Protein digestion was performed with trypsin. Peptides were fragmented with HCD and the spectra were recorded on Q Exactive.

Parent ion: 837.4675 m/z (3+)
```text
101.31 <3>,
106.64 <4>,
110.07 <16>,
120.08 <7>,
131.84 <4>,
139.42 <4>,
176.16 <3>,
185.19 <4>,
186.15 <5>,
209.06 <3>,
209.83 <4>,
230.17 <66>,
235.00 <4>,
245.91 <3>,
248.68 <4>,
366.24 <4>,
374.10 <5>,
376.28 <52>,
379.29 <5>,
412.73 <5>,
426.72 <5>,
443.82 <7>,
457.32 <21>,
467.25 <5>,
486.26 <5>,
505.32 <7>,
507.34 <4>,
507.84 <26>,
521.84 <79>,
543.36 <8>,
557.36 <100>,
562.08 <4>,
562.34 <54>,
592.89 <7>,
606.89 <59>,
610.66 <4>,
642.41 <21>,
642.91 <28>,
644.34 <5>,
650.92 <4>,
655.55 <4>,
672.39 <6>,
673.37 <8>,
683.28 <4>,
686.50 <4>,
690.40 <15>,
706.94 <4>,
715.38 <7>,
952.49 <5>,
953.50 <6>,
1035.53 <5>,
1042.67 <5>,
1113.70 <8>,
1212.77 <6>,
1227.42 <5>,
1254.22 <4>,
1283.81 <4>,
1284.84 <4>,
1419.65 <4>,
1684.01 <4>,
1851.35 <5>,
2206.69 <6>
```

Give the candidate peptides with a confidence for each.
{"(tmt)-VK(tmt)VQEAVAQM(ox)DFQGEK(tmt)": 0.99}

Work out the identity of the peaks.
120.08 → imm F
230.17 → tag ion
376.28 → y1+
457.32 → b4++
505.32 → y2+
521.84 → b5++
557.36 → b6++
562.34 → y3+
606.89 → b7++
642.41 → b8++
642.91 → b8++ M+1
672.39 → y4-H2O+
673.37 → y4-NH3+
686.50 → b2+
690.40 → y4+
952.49 → y6+
1035.53 → y7-CH4SO+
1042.67 → b5+
1113.70 → b6+
1212.77 → b7+
1283.81 → b8+

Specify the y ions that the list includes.
y1, y2, y3, y4 and y6.

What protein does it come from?
Dystrophin (Dmd, P11531), residues 2074 to 2089.